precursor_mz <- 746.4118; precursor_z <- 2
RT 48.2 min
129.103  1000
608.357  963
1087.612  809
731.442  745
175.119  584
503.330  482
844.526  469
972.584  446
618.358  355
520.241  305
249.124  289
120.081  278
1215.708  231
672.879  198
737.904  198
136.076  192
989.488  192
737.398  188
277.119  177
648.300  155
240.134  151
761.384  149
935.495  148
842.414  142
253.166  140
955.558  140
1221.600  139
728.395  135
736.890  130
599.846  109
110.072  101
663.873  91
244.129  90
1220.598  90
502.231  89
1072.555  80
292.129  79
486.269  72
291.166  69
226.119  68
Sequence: FEKDQIIDSLKR
Estimated probability: 99%
Could also be: none close
Formula: C66H110N18O21 | Calculated mass: 1490.8093 Da | Error: -0.2 ppm | Intensity explained: 72% | Cleavages seen: 9 of 11 | Source protein: SCY1-like protein 2 (SCYL2, Q6P3W7) | Residues: 77-88 | Precursor neutral mass: 1490.809 Da | Order not fixed by the main ion series: S9-K11
Peak assignments: 175.119 -> y1 +R; 503.330 -> y4 +SLK; 618.358 -> y5 +D; 731.442 -> y6 +I; 844.526 -> y7 +I; 972.584 -> y8 +Q; 1087.612 -> y9 +D; 1215.708 -> y10 +K; 608.357 -> y10++; 672.879 -> y11++ +E; 277.119 -> b2 +FE; 520.241 -> b4 +KD; 648.300 -> b5 +Q; 761.384 -> b6 +I; 989.488 -> b8 +ID; 955.558 -> y8-NH3; 599.846 -> y10-NH3++; 663.873 -> y11-H2O++; 502.231 -> b4-H2O; 249.124 -> a2; 737.904 -> parent-NH3++; 244.129 -> internal KD; 120.081 -> F immonium

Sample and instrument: The sample comes from Homo sapiens. Conditions of this sample: material: bladder tissue; method: LC-MS/MS, Q Exactive HF. Proteolysis: trypsin. Fragmented using HCD.